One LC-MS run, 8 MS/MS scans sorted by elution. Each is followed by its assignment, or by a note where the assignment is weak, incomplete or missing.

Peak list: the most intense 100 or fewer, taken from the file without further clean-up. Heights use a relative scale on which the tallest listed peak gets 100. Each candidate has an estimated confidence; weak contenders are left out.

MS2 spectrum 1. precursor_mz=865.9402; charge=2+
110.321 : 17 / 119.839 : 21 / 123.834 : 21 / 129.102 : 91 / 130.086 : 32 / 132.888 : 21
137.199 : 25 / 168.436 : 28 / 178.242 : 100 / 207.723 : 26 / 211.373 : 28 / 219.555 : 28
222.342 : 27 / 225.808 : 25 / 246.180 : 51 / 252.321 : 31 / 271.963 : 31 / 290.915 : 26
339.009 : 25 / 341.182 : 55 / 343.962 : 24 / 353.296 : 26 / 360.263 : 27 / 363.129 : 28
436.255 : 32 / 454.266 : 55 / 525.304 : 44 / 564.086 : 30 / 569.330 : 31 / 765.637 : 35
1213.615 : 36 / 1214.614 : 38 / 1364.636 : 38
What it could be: {"[Delta:H(2)C(2)]-ADKLANGSNQM[Oxidation]VVDVK": 0.40}
Interpreted peaks: 129.102 y1-H2O | 130.086 y1-NH3 | 246.180 y2 | 341.182 b3 | 436.255 b4-H2O | 454.266 b4 | 525.304 b5 | 1213.615 y12-CH4SO | 1214.614 y12-CH4SO M+1

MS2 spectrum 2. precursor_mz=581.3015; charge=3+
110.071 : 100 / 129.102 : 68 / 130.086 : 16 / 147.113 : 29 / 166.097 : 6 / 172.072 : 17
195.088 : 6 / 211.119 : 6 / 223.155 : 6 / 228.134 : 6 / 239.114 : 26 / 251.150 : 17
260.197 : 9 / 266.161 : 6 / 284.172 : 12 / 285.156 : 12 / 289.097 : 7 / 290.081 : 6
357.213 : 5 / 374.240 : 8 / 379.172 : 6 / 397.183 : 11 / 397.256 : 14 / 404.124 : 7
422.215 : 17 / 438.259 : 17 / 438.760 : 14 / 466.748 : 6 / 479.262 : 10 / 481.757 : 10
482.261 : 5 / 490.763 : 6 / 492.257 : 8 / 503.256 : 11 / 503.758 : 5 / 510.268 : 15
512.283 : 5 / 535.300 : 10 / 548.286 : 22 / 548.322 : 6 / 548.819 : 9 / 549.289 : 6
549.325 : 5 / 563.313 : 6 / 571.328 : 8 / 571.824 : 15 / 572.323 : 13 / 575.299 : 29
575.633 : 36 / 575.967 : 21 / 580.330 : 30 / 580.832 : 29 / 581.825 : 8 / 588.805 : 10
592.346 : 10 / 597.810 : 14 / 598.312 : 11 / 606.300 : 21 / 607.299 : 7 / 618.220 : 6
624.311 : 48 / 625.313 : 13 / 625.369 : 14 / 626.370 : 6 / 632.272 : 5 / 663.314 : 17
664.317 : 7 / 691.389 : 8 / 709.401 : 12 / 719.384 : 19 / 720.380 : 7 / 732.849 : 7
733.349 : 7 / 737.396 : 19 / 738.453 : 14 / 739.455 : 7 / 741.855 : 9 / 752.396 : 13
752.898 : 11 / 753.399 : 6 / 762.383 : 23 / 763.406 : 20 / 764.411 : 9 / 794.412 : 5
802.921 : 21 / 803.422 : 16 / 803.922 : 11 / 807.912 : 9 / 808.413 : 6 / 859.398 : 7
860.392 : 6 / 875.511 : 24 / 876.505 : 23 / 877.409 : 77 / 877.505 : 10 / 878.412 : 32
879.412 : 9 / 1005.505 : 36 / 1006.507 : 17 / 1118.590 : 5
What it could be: unknown

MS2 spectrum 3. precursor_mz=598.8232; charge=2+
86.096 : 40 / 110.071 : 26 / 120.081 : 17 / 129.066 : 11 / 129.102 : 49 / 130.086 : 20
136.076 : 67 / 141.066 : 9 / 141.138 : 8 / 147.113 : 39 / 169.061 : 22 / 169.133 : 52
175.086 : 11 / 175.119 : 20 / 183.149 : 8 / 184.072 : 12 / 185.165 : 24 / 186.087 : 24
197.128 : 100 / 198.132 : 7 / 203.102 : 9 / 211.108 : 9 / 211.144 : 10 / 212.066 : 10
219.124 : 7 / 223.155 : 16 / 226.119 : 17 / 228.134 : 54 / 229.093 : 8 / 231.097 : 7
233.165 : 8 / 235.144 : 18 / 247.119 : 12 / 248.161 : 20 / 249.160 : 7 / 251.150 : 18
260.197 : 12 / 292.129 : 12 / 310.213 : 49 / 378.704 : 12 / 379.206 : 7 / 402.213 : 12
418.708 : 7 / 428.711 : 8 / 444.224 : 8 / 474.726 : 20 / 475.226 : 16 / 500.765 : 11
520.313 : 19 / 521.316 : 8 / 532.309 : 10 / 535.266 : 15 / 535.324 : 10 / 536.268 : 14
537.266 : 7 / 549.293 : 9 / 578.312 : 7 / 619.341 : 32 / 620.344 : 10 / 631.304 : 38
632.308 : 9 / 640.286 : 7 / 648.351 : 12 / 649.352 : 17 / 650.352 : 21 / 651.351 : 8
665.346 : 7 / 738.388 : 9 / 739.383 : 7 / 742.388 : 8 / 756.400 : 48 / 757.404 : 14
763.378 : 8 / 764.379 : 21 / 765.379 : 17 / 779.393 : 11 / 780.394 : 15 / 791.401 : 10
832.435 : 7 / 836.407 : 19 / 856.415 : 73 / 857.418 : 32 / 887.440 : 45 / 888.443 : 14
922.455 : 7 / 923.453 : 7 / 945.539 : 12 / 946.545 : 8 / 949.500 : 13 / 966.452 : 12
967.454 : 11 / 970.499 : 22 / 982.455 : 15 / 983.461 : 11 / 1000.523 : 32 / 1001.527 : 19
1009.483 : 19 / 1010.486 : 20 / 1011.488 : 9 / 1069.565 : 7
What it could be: {"[Delta:H(2)C(2)]-VALMHSGNLTK": 0.65}
Interpreted peaks: 86.096 Imm-L/I | 110.071 Imm-H | 129.102 y1-H2O | 130.086 y1-NH3 | 147.113 y1 | 169.133 a2 | 197.128 b2 | 198.132 b2 M+1 | 248.161 y2 | 310.213 b3 | 378.704 y7++ | 379.206 y7++ M+1 | 418.708 b8++ | 444.224 y8++ | 500.765 y9++ | 532.309 y5 | 578.312 b5 | 619.341 y6 | 620.344 y6 M+1 | 665.346 b6 | 738.388 y7-H2O | 756.400 y7 | 757.404 y7 M+1 | 836.407 b8 | 887.440 y8 | 888.443 y8 M+1 | 949.500 b9 | 1000.523 y9 | 1001.527 y9 M+1

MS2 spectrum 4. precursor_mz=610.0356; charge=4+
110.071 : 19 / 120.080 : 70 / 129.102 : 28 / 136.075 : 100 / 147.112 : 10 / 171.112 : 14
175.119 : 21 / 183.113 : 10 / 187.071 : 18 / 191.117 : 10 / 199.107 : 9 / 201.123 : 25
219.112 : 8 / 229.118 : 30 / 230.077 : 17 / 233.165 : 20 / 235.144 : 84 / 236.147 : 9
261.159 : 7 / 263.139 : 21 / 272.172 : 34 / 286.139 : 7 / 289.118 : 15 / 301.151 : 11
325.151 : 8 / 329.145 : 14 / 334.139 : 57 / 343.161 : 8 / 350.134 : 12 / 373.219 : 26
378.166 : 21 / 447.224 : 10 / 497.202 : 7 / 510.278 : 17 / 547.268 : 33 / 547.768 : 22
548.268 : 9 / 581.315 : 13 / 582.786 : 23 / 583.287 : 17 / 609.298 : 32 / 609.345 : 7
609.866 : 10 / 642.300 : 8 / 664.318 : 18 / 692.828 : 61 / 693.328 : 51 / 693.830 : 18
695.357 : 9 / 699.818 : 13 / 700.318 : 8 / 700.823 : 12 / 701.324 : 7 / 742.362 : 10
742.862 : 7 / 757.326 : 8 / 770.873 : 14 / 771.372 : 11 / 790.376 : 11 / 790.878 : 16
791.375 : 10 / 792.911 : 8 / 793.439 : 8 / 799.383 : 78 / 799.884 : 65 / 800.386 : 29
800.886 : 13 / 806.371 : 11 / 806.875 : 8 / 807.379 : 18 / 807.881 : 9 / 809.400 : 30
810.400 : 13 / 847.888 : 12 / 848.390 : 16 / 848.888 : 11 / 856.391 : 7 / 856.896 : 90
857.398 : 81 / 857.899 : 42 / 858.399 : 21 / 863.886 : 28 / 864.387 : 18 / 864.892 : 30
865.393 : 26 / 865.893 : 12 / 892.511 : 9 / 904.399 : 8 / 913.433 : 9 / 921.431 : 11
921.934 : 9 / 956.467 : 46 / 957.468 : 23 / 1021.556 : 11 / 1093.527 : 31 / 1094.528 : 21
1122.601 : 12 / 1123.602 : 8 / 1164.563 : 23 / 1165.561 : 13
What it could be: {"YVDAFIDGGVGYSHFNNAHTPR": 0.75}
Interpreted peaks: 110.071 Imm-H | 120.080 Imm-F | 136.075 Imm-Y | 171.112 int(TP-CO) | 175.119 y1 | 187.071 int(DA) | 191.117 int(AF-CO) | 199.107 int(TP) | 201.123 int(ID-CO) | 219.112 int(AF) | 229.118 int(ID) | 230.077 int(DGG) | 233.165 int(FI-CO) | 235.144 a2 | 236.147 a2 M+1 | 261.159 int(FI) | 263.139 b2 | 272.172 y2 | 286.139 int(VDA) | 329.145 int(DGGV) | 334.139 int(DAF) | 343.161 int(IDGG) | 373.219 y3 | 378.166 b3 | 447.224 int(DAFI) | 510.278 y4 | 547.268 y9++ | 547.768 y9++ M+1 | 548.268 y9++ M+2 | 581.315 y5 | 695.357 y6 | 806.371 b7-H2O | 807.379 y15++ | 807.881 y15++ M+1 | 809.400 y7 | 810.400 y7 M+1 | 864.892 y16++ | 865.393 y16++ M+1 | 865.893 y16++ M+2 | 921.431 y17++ | 921.934 y17++ M+1 | 956.467 y8 | 957.468 y8 M+1 | 1093.527 y9 | 1094.528 y9 M+1

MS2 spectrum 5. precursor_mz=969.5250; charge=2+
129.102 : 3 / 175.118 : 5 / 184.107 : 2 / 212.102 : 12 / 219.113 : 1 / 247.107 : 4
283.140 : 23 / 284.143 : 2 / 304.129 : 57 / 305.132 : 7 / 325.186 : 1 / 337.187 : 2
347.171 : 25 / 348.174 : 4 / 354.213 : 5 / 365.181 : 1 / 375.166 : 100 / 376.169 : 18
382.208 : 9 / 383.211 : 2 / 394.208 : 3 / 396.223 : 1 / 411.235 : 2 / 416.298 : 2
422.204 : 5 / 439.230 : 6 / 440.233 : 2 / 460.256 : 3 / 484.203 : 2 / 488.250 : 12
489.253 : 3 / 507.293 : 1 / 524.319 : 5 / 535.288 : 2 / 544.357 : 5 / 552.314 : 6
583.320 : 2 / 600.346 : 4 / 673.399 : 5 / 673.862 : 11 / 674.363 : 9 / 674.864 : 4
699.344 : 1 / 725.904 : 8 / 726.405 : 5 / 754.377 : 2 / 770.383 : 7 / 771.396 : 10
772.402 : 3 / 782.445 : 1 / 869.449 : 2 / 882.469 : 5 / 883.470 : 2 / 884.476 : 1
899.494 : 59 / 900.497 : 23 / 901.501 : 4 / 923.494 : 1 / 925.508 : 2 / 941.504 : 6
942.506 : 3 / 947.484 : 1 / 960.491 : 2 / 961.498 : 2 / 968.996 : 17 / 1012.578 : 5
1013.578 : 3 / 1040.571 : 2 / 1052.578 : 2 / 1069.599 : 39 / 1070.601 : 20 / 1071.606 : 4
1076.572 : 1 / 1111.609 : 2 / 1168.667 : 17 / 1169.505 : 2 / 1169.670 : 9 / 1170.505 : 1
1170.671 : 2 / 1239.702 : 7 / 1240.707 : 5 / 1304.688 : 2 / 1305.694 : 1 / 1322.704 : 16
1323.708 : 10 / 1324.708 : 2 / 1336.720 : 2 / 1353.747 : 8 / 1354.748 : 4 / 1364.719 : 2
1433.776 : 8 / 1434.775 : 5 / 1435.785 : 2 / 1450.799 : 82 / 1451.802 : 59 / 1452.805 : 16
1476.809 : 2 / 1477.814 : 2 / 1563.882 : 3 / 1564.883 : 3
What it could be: {"[Delta:H(2)C(2)]-YGGALPNAVGIPEEQLRK": 0.90}
Calculated mass: 1937.0371 Da
Interpreted peaks: 129.102 y1-H2O | 184.107 int(PN-CO) | 212.102 int(PN) | 219.113 a2 | 247.107 b2 | 283.140 int(PNA) | 284.143 int(PNA) M+1 | 304.129 b3 | 305.132 b3 M+1 | 325.186 int(LPN) | 347.171 a4 | 348.174 a4 M+1 | 375.166 b4 | 376.169 b4 M+1 | 382.208 int(PNAV) | 383.211 int(PNAV) M+1 | 396.223 int(ALPN) | 416.298 y3 | 439.230 int(PNAVG) | 440.233 int(PNAVG) M+1 | 460.256 a5 | 484.203 int(PEEQ) | 488.250 b5 | 489.253 b5 M+1 | 544.357 y4 | 552.314 int(PNAVGI) | 673.399 y5 | 699.344 b7 | 725.904 y13++ | 726.405 y13++ M+1 | 770.383 b8 | 782.445 y14++ | 869.449 b9 | 882.469 y7-NH3 | 883.470 y7-NH3 M+1 | 884.476 y7-NH3 M+2 | 899.494 y7 | 900.497 y7 M+1 | 901.501 y7 M+2 | 1012.578 y8 | 1013.578 y8 M+1 | 1052.578 y9-NH3 | 1069.599 y9 | 1070.601 y9 M+1 | 1071.606 y9 M+2 | 1168.667 y10 | 1169.670 y10 M+1 | 1170.671 y10 M+2 | 1239.702 y11 | 1240.707 y11 M+1 | 1336.720 y12-NH3 | 1353.747 y12 | 1354.748 y12 M+1 | 1433.776 y13-NH3 | 1434.775 y13-NH3 M+1 | 1435.785 y13-NH3 M+2 | 1450.799 y13 | 1451.802 y13 M+1 | 1452.805 y13 M+2 | 1563.882 y14 | 1564.883 y14 M+1

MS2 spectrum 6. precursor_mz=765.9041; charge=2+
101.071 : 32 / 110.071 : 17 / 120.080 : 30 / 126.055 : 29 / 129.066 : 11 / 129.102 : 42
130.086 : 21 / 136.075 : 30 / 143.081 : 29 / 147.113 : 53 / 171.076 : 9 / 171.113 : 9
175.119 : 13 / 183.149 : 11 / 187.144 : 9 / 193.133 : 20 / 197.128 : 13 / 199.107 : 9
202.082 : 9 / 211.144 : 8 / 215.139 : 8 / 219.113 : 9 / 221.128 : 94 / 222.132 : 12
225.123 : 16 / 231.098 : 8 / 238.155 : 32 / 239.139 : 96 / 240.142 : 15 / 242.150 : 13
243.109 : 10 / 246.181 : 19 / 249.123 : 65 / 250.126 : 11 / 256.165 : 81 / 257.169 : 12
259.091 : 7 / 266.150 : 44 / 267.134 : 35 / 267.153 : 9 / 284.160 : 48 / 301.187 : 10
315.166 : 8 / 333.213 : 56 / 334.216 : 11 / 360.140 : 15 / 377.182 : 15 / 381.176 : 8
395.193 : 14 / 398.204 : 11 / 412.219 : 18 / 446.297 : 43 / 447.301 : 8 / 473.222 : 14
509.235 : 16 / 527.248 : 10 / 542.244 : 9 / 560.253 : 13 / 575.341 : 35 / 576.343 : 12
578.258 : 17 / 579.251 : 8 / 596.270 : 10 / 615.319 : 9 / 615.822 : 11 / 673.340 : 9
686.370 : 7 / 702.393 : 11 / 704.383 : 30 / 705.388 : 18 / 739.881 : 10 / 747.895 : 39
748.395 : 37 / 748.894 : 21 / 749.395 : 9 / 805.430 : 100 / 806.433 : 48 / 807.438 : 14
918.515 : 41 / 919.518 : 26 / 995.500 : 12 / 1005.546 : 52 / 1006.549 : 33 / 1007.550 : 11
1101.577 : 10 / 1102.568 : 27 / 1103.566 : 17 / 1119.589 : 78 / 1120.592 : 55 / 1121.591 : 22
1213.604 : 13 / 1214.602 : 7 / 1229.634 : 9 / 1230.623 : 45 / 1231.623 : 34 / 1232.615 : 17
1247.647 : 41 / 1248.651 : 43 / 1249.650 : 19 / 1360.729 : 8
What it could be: unknown

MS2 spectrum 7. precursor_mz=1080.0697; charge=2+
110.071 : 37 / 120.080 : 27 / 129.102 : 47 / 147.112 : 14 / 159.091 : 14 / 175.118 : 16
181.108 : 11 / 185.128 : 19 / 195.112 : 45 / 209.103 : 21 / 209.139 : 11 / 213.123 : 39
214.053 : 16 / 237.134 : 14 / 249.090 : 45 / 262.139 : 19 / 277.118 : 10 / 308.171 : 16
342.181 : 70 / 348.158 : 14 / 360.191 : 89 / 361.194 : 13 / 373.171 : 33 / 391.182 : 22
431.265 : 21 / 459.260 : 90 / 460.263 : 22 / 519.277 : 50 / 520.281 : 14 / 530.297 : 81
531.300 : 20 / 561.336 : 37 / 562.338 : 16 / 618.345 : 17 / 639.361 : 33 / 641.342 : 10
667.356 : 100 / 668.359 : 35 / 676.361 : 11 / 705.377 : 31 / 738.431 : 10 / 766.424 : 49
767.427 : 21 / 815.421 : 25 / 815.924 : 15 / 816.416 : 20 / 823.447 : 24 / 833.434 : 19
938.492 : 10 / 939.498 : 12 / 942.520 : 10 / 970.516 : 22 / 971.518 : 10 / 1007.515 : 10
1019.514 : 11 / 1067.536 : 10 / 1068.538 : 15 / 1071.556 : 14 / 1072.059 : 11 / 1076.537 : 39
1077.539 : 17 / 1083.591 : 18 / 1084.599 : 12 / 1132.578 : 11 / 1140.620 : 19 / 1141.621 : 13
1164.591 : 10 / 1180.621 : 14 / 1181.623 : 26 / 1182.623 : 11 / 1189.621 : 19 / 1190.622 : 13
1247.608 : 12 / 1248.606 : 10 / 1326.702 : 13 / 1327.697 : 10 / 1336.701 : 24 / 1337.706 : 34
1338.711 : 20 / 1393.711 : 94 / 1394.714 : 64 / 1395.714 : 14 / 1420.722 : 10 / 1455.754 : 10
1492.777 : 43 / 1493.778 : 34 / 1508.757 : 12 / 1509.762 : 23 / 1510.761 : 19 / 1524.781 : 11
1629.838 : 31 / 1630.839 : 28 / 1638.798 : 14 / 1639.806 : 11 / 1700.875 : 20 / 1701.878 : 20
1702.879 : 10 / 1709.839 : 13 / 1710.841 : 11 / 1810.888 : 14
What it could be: {"[Delta:H(2)C(2)]-VSFVAHVGFLGWQSVKEDK": 0.85}
Calculated mass: 2158.1211 Da
Interpreted peaks: 110.071 Imm-H | 120.080 Imm-F | 129.102 y1-H2O | 147.112 y1 | 159.091 Imm-W | 181.108 int(AH-CO) | 185.128 a2 | 195.112 b2-H2O | 209.103 int(AH) | 209.139 int(HV-CO) | 213.123 b2 | 237.134 int(HV) | 262.139 y2 | 308.171 int(VAH) | 342.181 b3-H2O | 360.191 b3 | 361.194 b3 M+1 | 373.171 y3-H2O | 391.182 y3 | 431.265 a4 | 459.260 b4 | 460.263 b4 M+1 | 519.277 y4 | 520.281 y4 M+1 | 530.297 b5 | 531.300 b5 M+1 | 618.345 y5 | 639.361 a6 | 667.356 b6 | 668.359 b6 M+1 | 705.377 y6 | 738.431 a7 | 766.424 b7 | 767.427 b7 M+1 | 815.421 y14++ | 815.924 y14++ M+1 | 823.447 b8 | 833.434 y7 | 942.520 a9 | 970.516 b9 | 971.518 b9 M+1 | 1019.514 y8 | 1071.556 precursor-NH3++ | 1072.059 precursor-NH3++ M+1 | 1076.537 y9 | 1077.539 y9 M+1 | 1083.591 b10 | 1084.599 b10 M+1 | 1140.620 b11 | 1141.621 b11 M+1 | 1189.621 y10 | 1190.622 y10 M+1 | 1326.702 b12 | 1327.697 b12 M+1 | 1393.711 y12 | 1394.714 y12 M+1 | 1395.714 y12 M+2 | 1492.777 y13 | 1493.778 y13 M+1 | 1629.838 y14 | 1630.839 y14 M+1 | 1700.875 y15 | 1701.878 y15 M+1 | 1702.879 y15 M+2

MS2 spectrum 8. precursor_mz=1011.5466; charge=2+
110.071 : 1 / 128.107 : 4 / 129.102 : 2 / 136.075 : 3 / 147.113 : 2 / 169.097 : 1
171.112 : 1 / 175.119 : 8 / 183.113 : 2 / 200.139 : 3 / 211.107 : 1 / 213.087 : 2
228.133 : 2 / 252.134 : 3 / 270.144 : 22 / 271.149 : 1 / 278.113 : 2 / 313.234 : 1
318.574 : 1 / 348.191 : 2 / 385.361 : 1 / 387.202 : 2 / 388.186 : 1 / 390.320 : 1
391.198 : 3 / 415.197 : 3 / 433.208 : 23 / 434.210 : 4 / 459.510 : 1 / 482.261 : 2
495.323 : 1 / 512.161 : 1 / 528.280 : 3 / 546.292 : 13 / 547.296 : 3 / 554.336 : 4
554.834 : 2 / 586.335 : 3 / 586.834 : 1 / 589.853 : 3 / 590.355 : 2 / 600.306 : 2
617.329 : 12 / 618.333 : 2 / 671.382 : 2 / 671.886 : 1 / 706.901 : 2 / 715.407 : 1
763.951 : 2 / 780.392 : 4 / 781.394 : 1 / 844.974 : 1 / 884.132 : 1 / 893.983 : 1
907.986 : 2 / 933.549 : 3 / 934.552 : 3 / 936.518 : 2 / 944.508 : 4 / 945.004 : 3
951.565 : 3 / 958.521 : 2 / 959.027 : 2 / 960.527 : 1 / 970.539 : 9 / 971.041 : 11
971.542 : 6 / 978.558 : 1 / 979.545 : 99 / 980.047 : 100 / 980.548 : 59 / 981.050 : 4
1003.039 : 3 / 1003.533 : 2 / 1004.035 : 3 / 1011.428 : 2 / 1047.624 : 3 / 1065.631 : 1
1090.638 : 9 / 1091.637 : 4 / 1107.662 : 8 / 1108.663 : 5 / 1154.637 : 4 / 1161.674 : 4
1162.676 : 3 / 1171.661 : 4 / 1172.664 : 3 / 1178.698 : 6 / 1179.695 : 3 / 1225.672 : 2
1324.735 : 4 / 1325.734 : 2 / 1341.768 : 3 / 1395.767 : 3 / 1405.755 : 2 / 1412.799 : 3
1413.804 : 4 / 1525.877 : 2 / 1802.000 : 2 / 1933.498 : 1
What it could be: {"[Acetyl]-INYLAYAPEIAAVM[Oxidation]LRR": 0.35}
Interpreted peaks: 128.107 a1 | 136.075 Imm-Y | 175.119 y1 | 252.134 b2-H2O | 270.144 b2 | 271.149 b2 M+1 | 348.191 int(YLA) | 391.198 int(NYL) | 415.197 b3-H2O | 433.208 b3 | 434.210 b3 M+1 | 482.261 int(PEIAA) | 528.280 b4-H2O | 546.292 b4 | 547.296 b4 M+1 | 554.336 y10-CH4SO++ | 554.834 y10-CH4SO++ M+1 | 586.335 y10++ | 586.834 y10++ M+1 | 600.306 b5-NH3 | 617.329 b5 | 618.333 b5 M+1 | 780.392 b6 | 781.394 b6 M+1 | 979.545 precursor-CH4SO++ | 980.047 precursor-CH4SO++ M+1 | 980.548 precursor-CH4SO++ M+2 | 981.050 precursor-CH4SO++ M+3 | 1003.039 precursor-NH3++ | 1003.533 precursor-NH3++ M+1 | 1004.035 precursor-NH3++ M+2 | 1107.662 y10-CH4SO | 1108.663 y10-CH4SO M+1 | 1154.637 y10-NH3 | 1171.661 y10 | 1172.664 y10 M+1 | 1178.698 y11-CH4SO | 1179.695 y11-CH4SO M+1 | 1225.672 y11-NH3 | 1341.768 y12-CH4SO | 1405.755 y12 | 1412.799 y13-CH4SO | 1413.804 y13-CH4SO M+1 | 1525.877 y14-CH4SO

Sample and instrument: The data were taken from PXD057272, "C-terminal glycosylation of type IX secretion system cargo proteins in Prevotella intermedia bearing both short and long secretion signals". Sample from Prevotella intermedia ATCC 25611 = DSM 20706. The sample: strain: ATCC 25611; medium: brain-heart infusion and tryptic soy broth with hemin, vitamin K and cysteine; time: 24 h growth. Protein cleavage by trypsin. Acquisition was done on Orbitrap Fusion Lumos.